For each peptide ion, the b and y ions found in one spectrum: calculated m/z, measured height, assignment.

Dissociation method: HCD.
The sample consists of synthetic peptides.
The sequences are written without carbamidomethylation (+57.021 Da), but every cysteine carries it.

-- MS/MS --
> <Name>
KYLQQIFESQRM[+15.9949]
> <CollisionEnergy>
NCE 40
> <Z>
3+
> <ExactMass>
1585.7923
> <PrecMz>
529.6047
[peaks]
(166.053 100) "y1"
(267.158 20) "b4++"
(269.126 4) "y4++"
(292.166 11) "b2"
(322.154 14) "y2"
(331.187 4) "b5++"
(405.250 32) "b3"
(450.213 14) "y3"
(533.308 29) "b4"
(537.245 70) "y4"
(661.367 50) "b5"
(666.288 64) "y5"
(774.451 20) "b6"
(813.356 39) "y6"

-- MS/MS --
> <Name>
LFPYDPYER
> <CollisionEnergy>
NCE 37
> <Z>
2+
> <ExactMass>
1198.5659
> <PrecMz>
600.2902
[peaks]
(175.119 9) "y1"
(261.160 3) "b2"
(282.642 1) "y4++"
(304.162 2) "y2"
(467.225 1) "y3"
(470.214 7) "y7++"
(564.278 100) "y4"
(679.305 15) "y5"
(842.368 16) "y6"
(939.421 19) "y7"

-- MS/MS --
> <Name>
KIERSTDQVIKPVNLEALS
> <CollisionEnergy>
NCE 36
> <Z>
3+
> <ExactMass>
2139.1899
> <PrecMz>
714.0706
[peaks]
(106.050 22) "y1"
(219.134 100) "y2"
(242.186 10) "b2"
(415.722 43) "b7++"
(479.751 51) "b8++"
(527.330 10) "b4"
(529.285 88) "b9++"
(585.828 63) "b10++"
(649.875 24) "b11++"
(698.401 19) "b12++"
(747.936 38) "b13++"
(804.957 53) "b14++"
(830.437 72) "b7"
(861.499 35) "b15++"
(926.020 44) "b16++"
(958.495 37) "b8"
(961.539 75) "b17++"
(1057.564 47) "b9"
(1170.648 87) "b10"
(1298.743 32) "b11"